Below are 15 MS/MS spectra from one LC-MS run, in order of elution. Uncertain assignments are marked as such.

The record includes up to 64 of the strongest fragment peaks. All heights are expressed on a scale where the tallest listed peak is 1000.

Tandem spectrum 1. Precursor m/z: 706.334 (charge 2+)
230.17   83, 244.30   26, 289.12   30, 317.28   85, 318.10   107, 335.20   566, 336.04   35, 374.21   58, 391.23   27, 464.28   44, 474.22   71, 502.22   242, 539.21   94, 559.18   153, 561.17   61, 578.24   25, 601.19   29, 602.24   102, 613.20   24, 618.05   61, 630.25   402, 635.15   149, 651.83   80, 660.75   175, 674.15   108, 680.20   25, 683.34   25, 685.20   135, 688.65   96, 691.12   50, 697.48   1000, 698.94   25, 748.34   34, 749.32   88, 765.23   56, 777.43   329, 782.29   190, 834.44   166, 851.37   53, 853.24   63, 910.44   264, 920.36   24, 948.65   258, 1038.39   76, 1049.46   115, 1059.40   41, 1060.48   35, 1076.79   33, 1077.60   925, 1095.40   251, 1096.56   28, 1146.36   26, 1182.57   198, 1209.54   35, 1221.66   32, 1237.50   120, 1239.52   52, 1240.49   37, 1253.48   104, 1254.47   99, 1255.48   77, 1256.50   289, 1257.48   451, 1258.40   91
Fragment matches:
335.20,y2 +C[Carbamidomethyl]R
464.28,y3 +Q[Deamidated]
578.24,y4 +N
635.15,y5 +G
782.29,y6 +F
853.24,y7 +A
910.44,y8 +G
1038.39,y9 +Q
1095.40,y10 +G
317.28,b1 +[TMT6plex]-S
374.21,b2 +G
502.22,b3 +Q
559.18,b4 +G
630.25,b5 +A
777.43,b6 +F
834.44,b7 +G
948.65,b8 +N
1077.60,b9 +Q[Deamidated]
1237.50,b10 +C[Carbamidomethyl]
561.17,y4-NH3
765.23,y6-NH3
613.20,b5-NH3
1059.40,b9-H2O
289.12,a1
474.22,a3
602.24,a5
749.32,a6
920.36,a8
1049.46,a9
1209.54,a10
318.10,y2-NH3 or y5²⁺
697.48,precursor-H2O²⁺
1096.56,y10 M+1
Sequences that fit:
1. [TMT6plex]-SGQGAFGNQ[Deamidated]C[Carbamidomethyl]R [99%]
Share of listed intensity explained: 70%
Measured neutral mass: 1410.653 Da
Residues the ladder does not order: none

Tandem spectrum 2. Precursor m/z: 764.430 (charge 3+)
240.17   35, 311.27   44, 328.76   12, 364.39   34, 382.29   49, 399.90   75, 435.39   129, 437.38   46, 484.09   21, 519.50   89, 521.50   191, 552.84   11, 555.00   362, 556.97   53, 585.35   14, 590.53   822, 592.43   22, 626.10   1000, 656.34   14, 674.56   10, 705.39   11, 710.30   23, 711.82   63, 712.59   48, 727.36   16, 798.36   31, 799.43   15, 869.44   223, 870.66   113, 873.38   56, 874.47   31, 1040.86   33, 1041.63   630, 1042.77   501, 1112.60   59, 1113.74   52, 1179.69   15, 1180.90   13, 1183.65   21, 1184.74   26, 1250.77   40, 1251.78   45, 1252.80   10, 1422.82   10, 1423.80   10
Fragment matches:
705.39,y4
873.38,y6 +PA
437.38,y6²⁺
1041.63,y8 +PA
521.50,y8²⁺
1112.60,y9 +A
556.97,y9²⁺
1183.65,y10 +A
592.43,y10²⁺
1422.82,y13 +PAA
711.82,y13²⁺
585.35,b5
656.34,b6 +A
798.36,b8 +AA
399.90,b8²⁺
869.44,b9 +A
435.39,b9²⁺
519.50,b11²⁺ +PA
555.00,b12²⁺ +A
1179.69,b13 +A
590.53,b13²⁺
1250.77,b14 +A
626.10,b14²⁺
799.43,b8 M+1
874.47,y6 M+1
1042.77,y8 M+1
1113.74,y9 M+1
1423.80,y13 M+1
Sequences that fit:
1. [TMT6plex]-AAAAAAAAAPAAAAPAPAAEEK[TMT6plex] [90%]
Share of listed intensity explained: 89%
Measured neutral mass: 2290.268 Da
Residues the ladder does not order: A1-A5, P10-A11, P15-A16, P17-A18, A19-K22

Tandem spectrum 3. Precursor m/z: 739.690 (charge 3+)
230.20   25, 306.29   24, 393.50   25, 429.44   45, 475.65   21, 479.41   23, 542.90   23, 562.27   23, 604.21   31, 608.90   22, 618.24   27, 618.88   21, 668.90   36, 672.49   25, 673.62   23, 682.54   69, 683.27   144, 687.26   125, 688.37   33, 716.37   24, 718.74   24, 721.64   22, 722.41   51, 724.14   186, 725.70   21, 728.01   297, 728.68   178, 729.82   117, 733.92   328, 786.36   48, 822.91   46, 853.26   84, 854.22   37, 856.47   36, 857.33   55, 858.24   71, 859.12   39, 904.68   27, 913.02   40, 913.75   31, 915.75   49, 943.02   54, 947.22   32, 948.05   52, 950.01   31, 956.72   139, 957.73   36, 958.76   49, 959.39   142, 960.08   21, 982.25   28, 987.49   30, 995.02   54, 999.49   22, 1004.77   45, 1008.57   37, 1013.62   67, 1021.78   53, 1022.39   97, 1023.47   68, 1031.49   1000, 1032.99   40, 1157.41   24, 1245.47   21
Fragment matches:
853.26,y7
716.37,y13²⁺
822.91,y16²⁺ +GGV
858.24,y17²⁺ +A
959.39,y19²⁺ +SN
687.26,b6
786.36,b7 +V
857.33,b8 +A
683.27,b13²⁺
913.02,b17²⁺
956.72,b18²⁺ +S
1022.39,b19²⁺ +M
618.24,y5-NH3
1157.41,y10-NH3
733.92,precursor-H2O³⁺
688.37,b6 M+1
854.22,y7 M+1
Sequences that fit:
1. [TMT6plex]-ASNAGGVAVSGLEMSQNSMR plus a sodium ion in place of a proton (+21.982 Da), site not determined [90%]
Measured neutral mass: 2216.048 Da

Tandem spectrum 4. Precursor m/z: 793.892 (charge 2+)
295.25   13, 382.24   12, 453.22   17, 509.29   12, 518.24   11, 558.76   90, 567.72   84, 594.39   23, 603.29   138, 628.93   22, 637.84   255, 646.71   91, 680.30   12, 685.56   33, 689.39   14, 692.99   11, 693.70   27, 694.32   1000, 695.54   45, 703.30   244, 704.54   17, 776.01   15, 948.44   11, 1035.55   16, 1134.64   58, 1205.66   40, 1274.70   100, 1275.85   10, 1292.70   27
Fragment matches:
295.25,y2 +IY
382.24,y3 +S
1035.55,b8
1134.64,b9 +V
1205.66,b10 +A
1292.70,b11 +S
1274.70,b11-H2O
1275.85,b11-H2O M+1
Sequences that fit:
1. [TMT6plex]-GEETSTNSVASIY [90%]
Share of listed intensity explained: 11%
Measured neutral mass: 1585.769 Da
Residues the ladder does not order: G1-S8, I12-Y13

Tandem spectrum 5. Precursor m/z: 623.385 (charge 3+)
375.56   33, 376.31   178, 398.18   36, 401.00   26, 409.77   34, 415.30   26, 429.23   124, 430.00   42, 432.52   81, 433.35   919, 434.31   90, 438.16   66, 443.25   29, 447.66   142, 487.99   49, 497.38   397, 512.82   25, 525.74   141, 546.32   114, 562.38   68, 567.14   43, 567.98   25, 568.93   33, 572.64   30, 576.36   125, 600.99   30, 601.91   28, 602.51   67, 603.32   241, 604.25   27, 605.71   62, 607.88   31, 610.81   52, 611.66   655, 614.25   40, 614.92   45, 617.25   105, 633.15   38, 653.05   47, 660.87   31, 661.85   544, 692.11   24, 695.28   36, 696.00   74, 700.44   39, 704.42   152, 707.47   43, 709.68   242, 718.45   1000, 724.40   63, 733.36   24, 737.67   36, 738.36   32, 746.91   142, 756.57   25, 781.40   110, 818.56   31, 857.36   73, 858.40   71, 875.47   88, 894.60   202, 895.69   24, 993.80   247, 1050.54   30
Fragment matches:
376.31,y1 +K[TMT6plex]
433.35,y2 +G
546.32,y3 +I
603.32,y4 +G
818.56,y6 +TN
875.47,y7 +G
487.99,y8²⁺ +V
611.66,b4
724.40,b5 +L
781.40,b6 +G
894.60,b7 +L
447.66,b7²⁺
993.80,b8 +V
497.38,b8²⁺
1050.54,b9 +G
525.74,b9²⁺
576.36,b10²⁺ +T
661.85,b12²⁺ +NG
718.45,b13²⁺ +I
746.91,b14²⁺ +G
707.47,b5-NH3
709.68,b13-H2O²⁺
434.31,y2 M+1
604.25,y4 M+1
895.69,b7 M+1
Sequences that fit:
1. [TMT6plex]-PGQVLGLVGTNGIGK[TMT6plex] [99%]
Share of listed intensity explained: 76%
Measured neutral mass: 1867.133 Da
Residues the ladder does not order: P1-V4

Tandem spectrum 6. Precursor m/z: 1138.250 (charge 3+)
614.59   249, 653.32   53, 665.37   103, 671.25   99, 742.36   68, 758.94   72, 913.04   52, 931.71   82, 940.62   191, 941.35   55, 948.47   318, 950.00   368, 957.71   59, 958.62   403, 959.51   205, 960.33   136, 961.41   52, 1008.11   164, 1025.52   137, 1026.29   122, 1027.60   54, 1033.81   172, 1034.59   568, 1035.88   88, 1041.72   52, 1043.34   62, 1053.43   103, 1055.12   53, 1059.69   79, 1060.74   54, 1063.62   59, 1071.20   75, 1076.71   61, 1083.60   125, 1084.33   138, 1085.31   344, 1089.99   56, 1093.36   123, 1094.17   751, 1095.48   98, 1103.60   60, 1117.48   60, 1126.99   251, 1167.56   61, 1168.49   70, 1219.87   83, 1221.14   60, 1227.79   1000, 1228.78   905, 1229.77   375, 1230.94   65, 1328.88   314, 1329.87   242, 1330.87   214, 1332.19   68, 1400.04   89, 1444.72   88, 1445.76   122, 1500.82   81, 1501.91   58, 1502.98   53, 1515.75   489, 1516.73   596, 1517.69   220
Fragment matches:
958.62,y7
1059.69,y8 +T
1227.79,y10 +PA
614.59,y10²⁺
1328.88,y11 +T
1500.82,y13 +TA
950.00,y18²⁺
1167.56,b8
1444.72,b10 +YN
1515.75,b11 +A
1041.72,y8-H2O
1445.76,b27-H2O²⁺
940.62,y7-H2O or y18-H2O²⁺
959.51,y7 M+1
1060.74,y8 M+1
1228.78,y10 M+1
1329.87,y11 M+1
1501.91,y13 M+1
Sequences that fit:
1. [TMT6plex]-EWTSGYVDYNAPAGTATATPATPATALK[TMT6plex]E [90%]
Share of listed intensity explained: 42%
Measured neutral mass: 3411.728 Da
Residues the ladder does not order: E1-D8, Y9-N10, P12-A16, T17-A18, P20-A21, P23-E29

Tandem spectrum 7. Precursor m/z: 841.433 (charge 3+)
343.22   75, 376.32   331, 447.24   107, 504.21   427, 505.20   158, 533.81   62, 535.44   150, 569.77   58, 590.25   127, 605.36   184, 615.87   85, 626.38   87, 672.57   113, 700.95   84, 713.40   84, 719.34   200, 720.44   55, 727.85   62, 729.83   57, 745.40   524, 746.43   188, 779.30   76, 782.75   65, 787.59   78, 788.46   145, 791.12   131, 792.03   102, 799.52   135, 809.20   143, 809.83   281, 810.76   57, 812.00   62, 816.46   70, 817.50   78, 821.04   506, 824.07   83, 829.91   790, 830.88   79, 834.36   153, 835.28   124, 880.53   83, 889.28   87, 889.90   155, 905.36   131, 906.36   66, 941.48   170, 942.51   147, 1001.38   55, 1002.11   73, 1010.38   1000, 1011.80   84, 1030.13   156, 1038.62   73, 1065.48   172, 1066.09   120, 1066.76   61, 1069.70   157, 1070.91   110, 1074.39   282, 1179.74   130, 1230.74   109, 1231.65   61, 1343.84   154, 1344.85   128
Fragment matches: -
Sequences that fit: unknown
Measured neutral mass: 2521.277 Da

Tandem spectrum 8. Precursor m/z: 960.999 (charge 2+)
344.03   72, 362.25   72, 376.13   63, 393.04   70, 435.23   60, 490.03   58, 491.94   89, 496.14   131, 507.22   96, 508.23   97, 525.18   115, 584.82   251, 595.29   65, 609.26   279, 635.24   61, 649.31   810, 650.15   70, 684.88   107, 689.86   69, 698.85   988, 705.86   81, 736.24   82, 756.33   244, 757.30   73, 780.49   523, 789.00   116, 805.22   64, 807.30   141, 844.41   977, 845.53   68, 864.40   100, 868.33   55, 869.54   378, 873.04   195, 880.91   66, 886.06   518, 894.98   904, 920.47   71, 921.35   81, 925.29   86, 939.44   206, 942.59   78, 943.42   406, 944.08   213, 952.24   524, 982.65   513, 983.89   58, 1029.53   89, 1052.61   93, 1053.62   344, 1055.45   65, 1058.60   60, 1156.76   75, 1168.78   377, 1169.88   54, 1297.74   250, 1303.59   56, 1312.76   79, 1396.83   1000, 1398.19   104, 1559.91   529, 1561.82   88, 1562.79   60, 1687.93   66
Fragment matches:
362.25,y3 +QTN
525.18,y4 +Y
868.33,y7 +DEV
939.44,y8 +A
1052.61,y9 +L
1312.76,y11 +FL
496.14,b2 +[TMT6plex]-EH
609.26,b3 +I
756.33,b4 +F
869.54,b5 +L
982.65,b6 +L
1053.62,b7 +A
1168.78,b8 +D
584.82,b8²⁺
1297.74,b9 +E
649.31,b9²⁺
1396.83,b10 +V
698.85,b10²⁺
1559.91,b11 +Y
780.49,b11²⁺
1687.93,b12 +Q
844.41,b12²⁺
894.98,b13²⁺ +T
507.22,y4-H2O
508.23,y4-NH3
921.35,y8-H2O
952.24,precursor-H2O²⁺
757.30,b4 M+1
1169.88,b8 M+1
Sequences that fit:
1. [TMT6plex]-EHIFLLADEVYQTN [99%]
Share of listed intensity explained: 73%
Measured neutral mass: 1919.983 Da
Residues the ladder does not order: E1-H2

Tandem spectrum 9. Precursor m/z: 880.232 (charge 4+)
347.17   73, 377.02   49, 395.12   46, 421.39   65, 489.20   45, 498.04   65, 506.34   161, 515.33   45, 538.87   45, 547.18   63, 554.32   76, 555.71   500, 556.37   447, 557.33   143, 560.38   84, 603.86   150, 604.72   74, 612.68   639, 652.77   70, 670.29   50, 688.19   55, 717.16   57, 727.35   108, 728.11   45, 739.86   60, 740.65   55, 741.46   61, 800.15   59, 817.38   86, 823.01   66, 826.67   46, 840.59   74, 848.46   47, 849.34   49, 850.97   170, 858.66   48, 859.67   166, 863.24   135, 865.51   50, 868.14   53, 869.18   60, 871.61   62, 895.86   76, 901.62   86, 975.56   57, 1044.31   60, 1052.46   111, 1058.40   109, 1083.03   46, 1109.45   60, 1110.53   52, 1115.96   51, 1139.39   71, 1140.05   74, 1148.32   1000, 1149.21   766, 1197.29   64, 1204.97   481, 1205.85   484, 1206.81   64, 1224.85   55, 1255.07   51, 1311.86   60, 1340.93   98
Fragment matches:
347.17,y3 +GDR
560.38,y5 +NV
817.38,y7 +EQ
1148.32,y21²⁺
1204.97,y22²⁺ +L
741.46,b5
840.59,b6 +V
506.34,b8²⁺ +GN
555.71,b9²⁺ +V
612.68,b10²⁺ +L
859.67,b15²⁺
1205.85,b10-H2O
850.97,b15-H2O²⁺ or b15-NH3²⁺
Sequences that fit:
1. K[TMT6plex]AQLAVGNVLPIGNLPEGTIIC[Carbamidomethyl]NVEQNVGDR [75%]
2. [TMT6plex]-KAQLAVGNVLPIGNLPEGTIIC[Carbamidomethyl]NVEQNVGDR [20%]
Measured neutral mass: 3516.899 Da

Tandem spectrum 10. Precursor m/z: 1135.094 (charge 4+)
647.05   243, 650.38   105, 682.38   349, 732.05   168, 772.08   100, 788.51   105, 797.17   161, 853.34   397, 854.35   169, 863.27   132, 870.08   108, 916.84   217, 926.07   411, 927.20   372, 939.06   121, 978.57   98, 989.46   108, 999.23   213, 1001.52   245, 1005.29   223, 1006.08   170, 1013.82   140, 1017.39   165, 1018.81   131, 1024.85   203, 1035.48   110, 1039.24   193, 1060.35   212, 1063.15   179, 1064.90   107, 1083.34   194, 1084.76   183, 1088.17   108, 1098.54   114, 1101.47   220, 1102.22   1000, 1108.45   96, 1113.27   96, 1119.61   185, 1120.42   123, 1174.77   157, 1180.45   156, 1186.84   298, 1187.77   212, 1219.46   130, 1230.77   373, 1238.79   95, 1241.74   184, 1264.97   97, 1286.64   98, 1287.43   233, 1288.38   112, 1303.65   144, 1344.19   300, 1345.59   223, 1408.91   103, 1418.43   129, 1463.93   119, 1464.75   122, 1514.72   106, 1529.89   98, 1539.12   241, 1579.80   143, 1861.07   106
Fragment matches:
788.51,y5
853.34,y13²⁺
1186.84,y20²⁺
1287.43,y22²⁺ +NS
1344.19,y23²⁺ +I
1017.39,b8
682.38,b11²⁺ +QM[Oxidation]A
926.07,b15²⁺
1464.75,b26²⁺
1345.59,b11-H2O
Sequences that fit:
1. [TMT6plex]-VAMQDATAQM[Oxidation]AVLQFINSGLPQTAVPATVHC[Carbamidomethyl]DHLIDAK[TMT6plex] as its M+1 isotope [65%]
2. [TMT6plex]-VAM[Oxidation]QDATAQMAVLQFINSGLPQTAVPATVHC[Carbamidomethyl]DHLIDAK[TMT6plex] as its M+1 isotope [20%]
Measured neutral mass: 4536.347 Da (M+1 peak)

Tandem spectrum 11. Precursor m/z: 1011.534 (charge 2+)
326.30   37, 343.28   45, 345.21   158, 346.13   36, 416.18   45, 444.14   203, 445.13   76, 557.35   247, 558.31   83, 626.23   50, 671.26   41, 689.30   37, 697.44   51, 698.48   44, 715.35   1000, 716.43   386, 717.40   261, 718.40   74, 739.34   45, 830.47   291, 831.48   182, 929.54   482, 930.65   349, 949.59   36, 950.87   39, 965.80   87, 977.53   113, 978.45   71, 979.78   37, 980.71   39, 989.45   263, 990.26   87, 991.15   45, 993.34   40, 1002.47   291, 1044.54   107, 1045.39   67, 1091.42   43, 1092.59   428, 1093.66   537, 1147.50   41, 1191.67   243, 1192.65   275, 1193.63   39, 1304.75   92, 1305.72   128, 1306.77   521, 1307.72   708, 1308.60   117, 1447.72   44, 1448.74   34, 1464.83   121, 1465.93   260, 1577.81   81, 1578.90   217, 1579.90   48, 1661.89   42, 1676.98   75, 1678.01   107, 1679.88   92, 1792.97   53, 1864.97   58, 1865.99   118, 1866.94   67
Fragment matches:
343.28,y3 +PAR
715.35,y7
929.54,y9 +VD
1044.54,y10 +D
1304.75,y12 +LF
1676.98,y15 +VLC[Carbamidomethyl]
345.21,b1 +[TMT6plex]-D
717.40,b4 +VLC[Carbamidomethyl]
977.53,b6 +LF
1092.59,b7 +D
1306.77,b9 +VD
326.30,y3-NH3
697.44,y7-H2O
1661.89,b13-NH3
689.30,a4
949.59,a6
444.14,y4 or b2
557.35,y5 or b3
830.47,y8 or b5
1191.67,b8 or y11
1464.83,b11 or y13
1577.81,y14 or b12
716.43,y7 M+1
718.40,b4 M+1
930.65,y9 M+1
978.45,b6 M+1
1045.39,y10 M+1
Sequences that fit:
1. [TMT6plex]-DVLC[Carbamidomethyl]LFDVDGTLTPAR as its M+1 isotope [99%]
Share of listed intensity explained: 55%
Measured neutral mass: 2021.053 Da (M+1 peak)
Residues the ladder does not order: V2-C4, L5-F6, V8-D9, G10-T13, P14-R16

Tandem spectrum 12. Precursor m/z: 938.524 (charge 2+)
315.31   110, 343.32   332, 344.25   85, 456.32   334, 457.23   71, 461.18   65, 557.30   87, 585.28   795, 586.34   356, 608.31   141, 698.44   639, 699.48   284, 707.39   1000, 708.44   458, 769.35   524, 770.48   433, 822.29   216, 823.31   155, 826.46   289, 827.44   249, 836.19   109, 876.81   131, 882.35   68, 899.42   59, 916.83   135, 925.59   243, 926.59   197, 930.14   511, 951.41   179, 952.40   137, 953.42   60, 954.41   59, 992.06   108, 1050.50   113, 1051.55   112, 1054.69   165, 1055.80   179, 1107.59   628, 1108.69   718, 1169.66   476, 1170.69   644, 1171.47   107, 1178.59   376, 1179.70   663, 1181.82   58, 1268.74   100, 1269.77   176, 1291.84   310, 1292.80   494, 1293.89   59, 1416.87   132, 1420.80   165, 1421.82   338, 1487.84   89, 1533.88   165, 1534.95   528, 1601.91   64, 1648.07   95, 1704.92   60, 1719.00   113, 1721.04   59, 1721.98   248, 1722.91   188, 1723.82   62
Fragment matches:
461.18,y4
608.31,y5 +F
707.39,y6 +V
822.29,y7 +D
951.41,y8 +E
1050.50,y9 +V
1107.59,y10 +G
1178.59,y11 +A
1291.84,y12 +L
1420.80,y13 +Q[Deamidated]
1533.88,y14 +L
343.32,b1 +[TMT6plex]-L
456.32,b2 +L
585.28,b3 +Q[Deamidated]
698.44,b4 +L
769.35,b5 +A
826.46,b6 +G
925.59,b7 +V
1054.69,b8 +E
1169.66,b9 +D
1268.74,b10 +V
315.31,a1
557.30,a3
457.23,b2 M+1
586.34,b3 M+1
699.48,b4 M+1
708.44,y6 M+1
952.40,y8 M+1
Sequences that fit:
1. [TMT6plex]-LLQ[Deamidated]LAGVEDVFANTR [99%]
Share of listed intensity explained: 54%
Measured neutral mass: 1875.033 Da
Residues the ladder does not order: A12-R15

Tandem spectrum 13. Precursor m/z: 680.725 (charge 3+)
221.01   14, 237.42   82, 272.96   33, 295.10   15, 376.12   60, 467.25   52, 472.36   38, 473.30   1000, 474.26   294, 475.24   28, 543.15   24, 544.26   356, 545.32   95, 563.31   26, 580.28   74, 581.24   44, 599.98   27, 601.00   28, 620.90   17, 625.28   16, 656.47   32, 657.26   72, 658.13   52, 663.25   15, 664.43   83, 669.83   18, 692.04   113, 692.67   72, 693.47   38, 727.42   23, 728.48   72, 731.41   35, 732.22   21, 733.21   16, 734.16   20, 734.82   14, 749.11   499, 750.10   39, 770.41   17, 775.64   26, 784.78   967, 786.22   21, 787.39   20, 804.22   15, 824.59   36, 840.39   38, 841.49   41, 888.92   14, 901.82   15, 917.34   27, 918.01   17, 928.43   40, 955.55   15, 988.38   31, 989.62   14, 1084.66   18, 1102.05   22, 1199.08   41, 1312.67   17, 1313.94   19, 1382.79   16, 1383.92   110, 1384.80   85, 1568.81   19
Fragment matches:
376.12,y1 +K[TMT6plex]
473.30,y2 +P
237.42,y2²⁺
544.26,y3 +A
728.48,y5 +AI
601.00,y9²⁺
467.25,b5
580.28,b6 +I
727.42,b7 +F
840.39,b8 +I
955.55,b9 +D
1312.67,b12 +EID
1383.92,b13 +A
692.04,b13²⁺
749.11,b14²⁺ +I
784.78,b15²⁺ +A
563.31,b6-NH3
474.26,y2 M+1
545.32,y3 M+1
1384.80,b13 M+1
Sequences that fit:
1. NAPAIIFIDEIDAIAPK[TMT6plex] [98%]
Share of listed intensity explained: 76%
Measured neutral mass: 2039.153 Da
Residues the ladder does not order: N1-I5, E10-D12

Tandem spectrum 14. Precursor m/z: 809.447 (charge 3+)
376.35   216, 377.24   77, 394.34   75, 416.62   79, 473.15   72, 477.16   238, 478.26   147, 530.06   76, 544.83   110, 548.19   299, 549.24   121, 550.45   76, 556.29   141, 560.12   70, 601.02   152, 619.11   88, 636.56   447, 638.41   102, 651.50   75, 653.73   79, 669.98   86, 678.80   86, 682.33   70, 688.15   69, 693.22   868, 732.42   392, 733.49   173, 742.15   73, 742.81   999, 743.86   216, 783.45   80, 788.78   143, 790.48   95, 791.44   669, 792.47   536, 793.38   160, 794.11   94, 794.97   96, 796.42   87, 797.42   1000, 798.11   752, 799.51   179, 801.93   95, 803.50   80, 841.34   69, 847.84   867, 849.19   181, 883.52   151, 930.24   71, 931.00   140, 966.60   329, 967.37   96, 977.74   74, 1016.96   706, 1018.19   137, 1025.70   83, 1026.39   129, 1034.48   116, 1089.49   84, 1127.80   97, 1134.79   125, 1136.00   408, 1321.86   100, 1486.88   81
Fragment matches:
376.35,y1 +K[TMT6plex]
477.16,y2 +T
548.19,y3 +A
732.42,y5 +AI
1089.49,y8 +EID
1486.88,y11 +FID[Cation:Na]
977.74,y16²⁺
1034.48,y17²⁺ +N
473.15,b2 +[TMT6plex]-EN
560.12,b3 +S
841.34,b6 +PAI
601.02,b9²⁺ +VFI
790.48,b12²⁺ +D[Cation:Na]EI
847.84,b13²⁺ +D
883.52,b14²⁺ +A
931.00,b15-H2O²⁺
966.60,b16-H2O²⁺
1016.96,b17-H2O²⁺
1025.70,y17-H2O²⁺ or b17²⁺
803.50,precursor-H2O³⁺
377.24,y1 M+1
549.24,y3 M+1
733.49,y5 M+1
Sequences that fit:
1. [TMT6plex]-ENSPAIVFIDEIDAIATK[TMT6plex] with a sodium ion in place of a proton (+21.982 Da) (unlocalised) [90%]
Measured neutral mass: 2425.319 Da

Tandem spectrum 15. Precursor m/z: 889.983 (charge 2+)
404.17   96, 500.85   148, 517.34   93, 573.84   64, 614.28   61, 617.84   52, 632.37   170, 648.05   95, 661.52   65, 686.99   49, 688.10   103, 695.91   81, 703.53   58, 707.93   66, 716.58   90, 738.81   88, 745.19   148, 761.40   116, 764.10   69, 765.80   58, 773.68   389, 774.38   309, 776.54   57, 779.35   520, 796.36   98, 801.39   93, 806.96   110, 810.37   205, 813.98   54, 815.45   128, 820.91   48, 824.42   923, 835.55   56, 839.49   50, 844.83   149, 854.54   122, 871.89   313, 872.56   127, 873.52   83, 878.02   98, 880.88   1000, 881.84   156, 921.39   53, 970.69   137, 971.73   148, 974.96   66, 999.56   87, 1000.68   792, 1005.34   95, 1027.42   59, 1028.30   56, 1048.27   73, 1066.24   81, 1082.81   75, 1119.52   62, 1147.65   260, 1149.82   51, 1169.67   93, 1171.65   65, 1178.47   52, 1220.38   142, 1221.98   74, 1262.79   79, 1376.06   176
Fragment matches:
404.17,y5
517.34,y6 +L
632.37,y7 +D
779.35,y8 +F
1005.34,y10 +LI
661.52,b4
774.38,b5 +I
1000.68,b7 +LI
1147.65,b8 +F
1262.79,b9 +D
614.28,y7-H2O
761.40,y8-H2O
880.88,precursor-H2O²⁺
Sequences that fit:
1. [TMT6plex]-GEMNILIFDLGGGTL [90%]
Share of listed intensity explained: 38%
Measured neutral mass: 1777.951 Da
Residues the ladder does not order: G1-N4, G11-L15

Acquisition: The biological source of the sample is Paratrimastix pyriformis. Sample conditions: material: cells; tmt channels: differential centrifugation subcellular fractions (LOPIT). Peptides were produced with trypsin as the protease. The peptide ions were fragmented by CID; the mass spectrometer was Orbitrap Fusion. Fragment tolerance: 0.5 m/z.